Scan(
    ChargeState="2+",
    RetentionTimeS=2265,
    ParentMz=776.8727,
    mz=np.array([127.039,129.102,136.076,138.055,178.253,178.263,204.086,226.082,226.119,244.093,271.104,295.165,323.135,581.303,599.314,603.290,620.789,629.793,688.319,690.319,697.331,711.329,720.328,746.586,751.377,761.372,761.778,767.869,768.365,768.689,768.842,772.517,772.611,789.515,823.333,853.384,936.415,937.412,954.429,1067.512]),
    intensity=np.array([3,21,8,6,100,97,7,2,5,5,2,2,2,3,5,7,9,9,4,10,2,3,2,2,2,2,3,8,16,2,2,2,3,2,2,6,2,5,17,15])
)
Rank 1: ENNKLTYSHGNYL, very strong, 99%
Chemical formula: C68H101N19O23
Monoisotopic mass: 1551.7318 Da
Precursor error: -0.6 ppm
Matched intensity: 33%
Protein: Vesicle-associated membrane protein 7 (VAMP7, P51809)
Protein positions: 39-51
Measured neutral mass: 1551.731 Da
Residues the ladder does not order: E1-N2, N3-K4, H9-N11
Identified fragments: 954.429: y8; 768.365: precursor-NH3^2; 1067.512: y9; 690.319: y6; 629.793: b11^2; 620.789: b11-H2O^2; 767.869: precursor-H2O^2; 136.076: imm Y; 603.290: y5; 853.384: y7; 937.412: y8-NH3; 599.314: b5; 244.093: b2; 711.329: b12^2; 581.303: b5-H2O; 295.165: y2; 936.415: y8-H2O; 226.082: b2-H2O

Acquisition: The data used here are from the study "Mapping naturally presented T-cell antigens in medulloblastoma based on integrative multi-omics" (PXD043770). The origin of the sample is Homo sapiens. Experimental condition: material: brain tumor tissue; clinical group: medulloblastoma; extract: HLA class II immunoprecipitation (Tü39 and L243). These are peptides measured without any protease digest. Data were collected with HCD fragmentation on Orbitrap Fusion Lumos.